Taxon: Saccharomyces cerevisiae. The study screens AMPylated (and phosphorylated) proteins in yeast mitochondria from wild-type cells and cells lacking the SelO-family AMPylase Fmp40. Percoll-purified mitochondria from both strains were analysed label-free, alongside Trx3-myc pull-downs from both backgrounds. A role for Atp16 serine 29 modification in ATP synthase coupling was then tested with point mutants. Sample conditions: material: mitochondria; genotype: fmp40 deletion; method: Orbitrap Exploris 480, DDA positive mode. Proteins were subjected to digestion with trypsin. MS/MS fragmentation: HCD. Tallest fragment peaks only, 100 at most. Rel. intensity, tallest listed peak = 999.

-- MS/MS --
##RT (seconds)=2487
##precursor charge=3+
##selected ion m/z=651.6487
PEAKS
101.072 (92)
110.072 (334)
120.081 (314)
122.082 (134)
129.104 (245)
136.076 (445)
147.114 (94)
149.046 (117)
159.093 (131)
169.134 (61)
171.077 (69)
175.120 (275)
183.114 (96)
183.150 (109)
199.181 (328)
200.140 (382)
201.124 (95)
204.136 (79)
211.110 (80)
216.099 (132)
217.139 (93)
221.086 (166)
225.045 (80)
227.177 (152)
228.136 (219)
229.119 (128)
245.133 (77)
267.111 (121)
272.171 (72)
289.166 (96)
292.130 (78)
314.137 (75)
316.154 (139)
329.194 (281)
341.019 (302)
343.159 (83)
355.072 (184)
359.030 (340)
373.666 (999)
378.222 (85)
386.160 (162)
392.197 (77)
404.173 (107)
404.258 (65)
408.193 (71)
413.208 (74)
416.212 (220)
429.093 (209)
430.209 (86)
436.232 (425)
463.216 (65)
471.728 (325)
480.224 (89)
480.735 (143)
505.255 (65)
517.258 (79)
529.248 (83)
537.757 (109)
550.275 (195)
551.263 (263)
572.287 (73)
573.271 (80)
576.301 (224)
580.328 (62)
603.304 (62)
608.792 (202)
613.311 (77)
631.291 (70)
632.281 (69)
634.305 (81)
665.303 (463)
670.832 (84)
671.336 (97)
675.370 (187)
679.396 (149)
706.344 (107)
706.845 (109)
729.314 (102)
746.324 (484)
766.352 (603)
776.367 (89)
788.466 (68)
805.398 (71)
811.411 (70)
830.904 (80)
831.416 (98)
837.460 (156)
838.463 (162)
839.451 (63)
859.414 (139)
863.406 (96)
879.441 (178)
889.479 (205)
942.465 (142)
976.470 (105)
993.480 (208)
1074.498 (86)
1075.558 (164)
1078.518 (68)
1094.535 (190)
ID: HEHLNDITNLTNN(deam)FGGR (0.85) / HEHLNDITNLTN(deam)NFGGR (0.15)
Modified residues: deamidation on N13 | Formula: C82H125N27O29 | Calculated monoisotopic mass: 1951.9137 Da | Cleavages seen: 14 of 16 | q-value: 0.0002 | Source protein: Acetolactate synthase small subunit, mitochondrial (ILV6, P25605) | Protein positions: 219-235 | Neutral mass: 1951.924 Da | Residues whose order the peaks leave open: H1-E2
Annotated peaks, assuming the first:
mz,ion
110.072,imm H
120.081,imm F
175.120,y1
200.140,LN-CO internal
201.124,DI-CO internal
216.099,TN internal
228.136,LN internal
229.119,DI internal
267.111,b2
289.166,y3
316.154,b5^2+
373.666,b6^2+
386.160,b3-H2O
404.173,b3
430.209,b7^2+
436.232,y4
471.728,b8-H2O^2+
480.224,HLND internal
480.735,b8^2+
517.258,b4
529.248,b9-NH3^2+
537.757,b9^2+
551.263,y5
603.304,a5
631.291,b5
665.303,y6
729.314,b6-NH3
746.324,b6
766.352,y7
831.416,a7
859.414,b7
879.441,y8
942.465,b8-H2O
976.470,y9-NH3
993.480,y9
1074.498,b9
1094.535,y10